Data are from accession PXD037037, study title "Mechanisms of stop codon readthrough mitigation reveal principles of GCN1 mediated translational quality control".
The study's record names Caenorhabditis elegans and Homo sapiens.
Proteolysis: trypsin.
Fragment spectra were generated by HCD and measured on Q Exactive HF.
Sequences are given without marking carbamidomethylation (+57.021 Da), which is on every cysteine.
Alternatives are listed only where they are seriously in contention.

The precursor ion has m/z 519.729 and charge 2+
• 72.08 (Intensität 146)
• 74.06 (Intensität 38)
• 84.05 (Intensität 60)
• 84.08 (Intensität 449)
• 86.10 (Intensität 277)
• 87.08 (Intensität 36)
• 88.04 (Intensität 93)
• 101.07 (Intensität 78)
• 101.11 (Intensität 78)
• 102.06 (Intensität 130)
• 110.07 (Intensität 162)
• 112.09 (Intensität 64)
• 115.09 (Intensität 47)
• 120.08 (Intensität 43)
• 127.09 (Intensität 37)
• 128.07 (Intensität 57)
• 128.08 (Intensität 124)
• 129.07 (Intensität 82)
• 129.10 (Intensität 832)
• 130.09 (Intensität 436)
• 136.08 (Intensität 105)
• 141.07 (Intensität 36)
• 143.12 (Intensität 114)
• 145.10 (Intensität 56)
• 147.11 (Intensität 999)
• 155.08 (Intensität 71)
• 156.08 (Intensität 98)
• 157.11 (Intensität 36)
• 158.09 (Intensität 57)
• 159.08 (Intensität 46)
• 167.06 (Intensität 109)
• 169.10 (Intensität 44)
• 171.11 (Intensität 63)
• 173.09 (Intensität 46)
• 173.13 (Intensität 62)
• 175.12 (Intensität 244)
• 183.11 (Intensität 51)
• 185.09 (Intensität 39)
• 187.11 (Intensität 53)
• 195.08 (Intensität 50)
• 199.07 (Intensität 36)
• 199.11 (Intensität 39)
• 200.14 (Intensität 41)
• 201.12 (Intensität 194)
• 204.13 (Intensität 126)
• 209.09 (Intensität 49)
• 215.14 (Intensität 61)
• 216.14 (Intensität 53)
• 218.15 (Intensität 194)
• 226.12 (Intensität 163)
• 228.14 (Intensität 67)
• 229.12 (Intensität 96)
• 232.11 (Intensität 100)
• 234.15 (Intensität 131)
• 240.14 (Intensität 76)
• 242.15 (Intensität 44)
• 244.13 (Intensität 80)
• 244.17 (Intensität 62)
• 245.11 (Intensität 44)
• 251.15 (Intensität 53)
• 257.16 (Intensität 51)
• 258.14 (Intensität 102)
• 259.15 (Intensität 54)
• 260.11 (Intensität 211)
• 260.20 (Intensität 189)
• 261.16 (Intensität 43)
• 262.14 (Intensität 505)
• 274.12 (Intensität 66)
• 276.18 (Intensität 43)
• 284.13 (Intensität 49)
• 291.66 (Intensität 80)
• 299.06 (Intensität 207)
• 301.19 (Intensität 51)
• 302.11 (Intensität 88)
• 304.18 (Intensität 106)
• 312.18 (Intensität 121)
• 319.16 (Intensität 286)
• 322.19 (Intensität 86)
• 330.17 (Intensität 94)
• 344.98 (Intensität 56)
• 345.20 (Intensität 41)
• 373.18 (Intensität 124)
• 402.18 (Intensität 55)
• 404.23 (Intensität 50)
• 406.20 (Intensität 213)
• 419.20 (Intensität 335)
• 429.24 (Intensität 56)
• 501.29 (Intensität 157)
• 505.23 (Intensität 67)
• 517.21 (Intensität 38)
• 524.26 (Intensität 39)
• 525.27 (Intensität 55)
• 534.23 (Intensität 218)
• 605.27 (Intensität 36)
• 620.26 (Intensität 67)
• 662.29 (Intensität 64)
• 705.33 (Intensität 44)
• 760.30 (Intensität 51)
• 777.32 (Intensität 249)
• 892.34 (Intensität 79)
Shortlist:
* RFN[+0.9840]DAGDDK	0.99
Calculated monoisotopic mass: 1037.4414 Da
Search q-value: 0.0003
From protein: ATP synthase subunit alpha, mitochondrial (atp-1, Q9XXK1)
Taxon: Caenorhabditis elegans
Observed mass: 1037.443 Da
Residues the ladder does not order: R1-F2
Marked peaks: y_1 +K (147.11), y_2 +D (262.14), y_5 +AGD (505.23), y_6 +D (620.26), b_2 +RF (304.18), b_3 +N[+0.9840] (419.20), b_4 +D (534.23), b_5 +A (605.27), b_6 +G (662.29), b_7 +D (777.32), b_8 +D (892.34), y_1-H2O (129.10), y_1-NH3 (130.09), y_2-H2O (244.13), y_2-NH3 (245.11), y_6-NH3++ (302.11), b_3-NH3 (402.18), b_4-NH3 (517.21), b_7-NH3 (760.30), a_2 (276.18), immonium K-NH3 (84.08), immonium D (88.04), immonium K (101.11), immonium R-NH3 (112.09), immonium F (120.08)